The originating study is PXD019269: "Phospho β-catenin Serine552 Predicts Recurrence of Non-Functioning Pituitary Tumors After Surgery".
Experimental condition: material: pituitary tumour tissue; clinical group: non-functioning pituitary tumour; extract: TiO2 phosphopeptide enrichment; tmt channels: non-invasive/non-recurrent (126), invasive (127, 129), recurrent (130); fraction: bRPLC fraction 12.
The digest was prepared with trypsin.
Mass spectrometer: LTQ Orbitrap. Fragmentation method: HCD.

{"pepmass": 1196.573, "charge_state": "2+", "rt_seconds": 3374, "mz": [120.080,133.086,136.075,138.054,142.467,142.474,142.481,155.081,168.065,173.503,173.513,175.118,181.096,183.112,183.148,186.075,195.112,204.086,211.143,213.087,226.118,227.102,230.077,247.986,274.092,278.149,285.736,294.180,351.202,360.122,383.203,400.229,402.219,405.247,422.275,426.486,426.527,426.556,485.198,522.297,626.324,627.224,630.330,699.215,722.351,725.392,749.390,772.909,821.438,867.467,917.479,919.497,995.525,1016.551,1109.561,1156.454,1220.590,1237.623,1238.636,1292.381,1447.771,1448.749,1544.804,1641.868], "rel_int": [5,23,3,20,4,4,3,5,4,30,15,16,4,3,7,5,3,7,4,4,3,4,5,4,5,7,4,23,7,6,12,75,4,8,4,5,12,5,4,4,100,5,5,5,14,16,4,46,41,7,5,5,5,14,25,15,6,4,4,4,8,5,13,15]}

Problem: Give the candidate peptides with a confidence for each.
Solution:
- (ac)-MEGPLT(ph)PPPLQGGGAAAVPEPGAR	99%

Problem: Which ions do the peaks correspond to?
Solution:
mz,ion
626.324,y6
400.229,y4
772.909,y17^2
821.438,y18^2
1109.561,y13
175.118,y1
725.392,y7
1641.868,y18
1544.804,y17
383.203,y4-17
405.247,internal PPPL
1447.771,y16
867.467,y9
183.148,internal PL-28
360.122,b3
1220.590,y14-17
155.081,internal GP
995.525,y11
919.497,y20-98^2
1238.636,y14 M+1
1237.623,y14
227.102,internal PE
211.143,internal PL
195.112,internal PP
226.118,internal PGA

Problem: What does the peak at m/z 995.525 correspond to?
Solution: Ion: y11. m/z: 995.525. Corresponds to the last 11 residues (GAAAVPEPGAR), charge 1+.